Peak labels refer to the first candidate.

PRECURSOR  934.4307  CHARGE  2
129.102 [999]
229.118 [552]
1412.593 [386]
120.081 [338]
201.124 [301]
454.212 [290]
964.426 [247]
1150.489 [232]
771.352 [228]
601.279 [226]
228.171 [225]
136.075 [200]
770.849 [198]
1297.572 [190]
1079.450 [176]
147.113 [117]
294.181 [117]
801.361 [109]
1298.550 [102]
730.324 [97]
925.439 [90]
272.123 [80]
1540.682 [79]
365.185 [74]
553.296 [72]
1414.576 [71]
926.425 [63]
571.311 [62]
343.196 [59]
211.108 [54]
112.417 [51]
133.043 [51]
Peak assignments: y_1 147.11; y_2 294.18; y_3 454.21; y_4 601.28; y_5 730.32; y_6 801.36; y_7 964.43; y_8 1079.45; y_9 1150.49; y_10 1297.57; y_11 1412.59; y_12 1540.68; y_12++ 770.85; b_2 229.12; b_5 571.31; y_1-H2O 129.10; b_2-H2O 211.11; b_5-H2O 553.30; a_2 201.12; precursor-H2O++ 925.44; int(VK) 228.17; int(VKD) 343.20; imm(F) 120.08; imm(C(cam)) 133.04; imm(Y) 136.08; y_12++ M+1 771.35
Call: EVVKDFADYAEFC(+57.02)FK
Probability: 99%
Alternative assignments: -
Modifications: carbamidomethylation on C13
Molecular formula: C87H122N18O26S
Monoisotopic mass: 1866.8498 Da
Precursor neutral mass: 1866.847 Da
Residues the ladder does not order: E1-V2

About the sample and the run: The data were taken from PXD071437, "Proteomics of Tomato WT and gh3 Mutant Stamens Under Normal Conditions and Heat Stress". The sample was taken from Solanum lycopersicum. The sample: strain: Micro-Tom; material: stamens from 10 mm floral buds. Cleaved with trypsin. Note that the instrument was Q Exactive.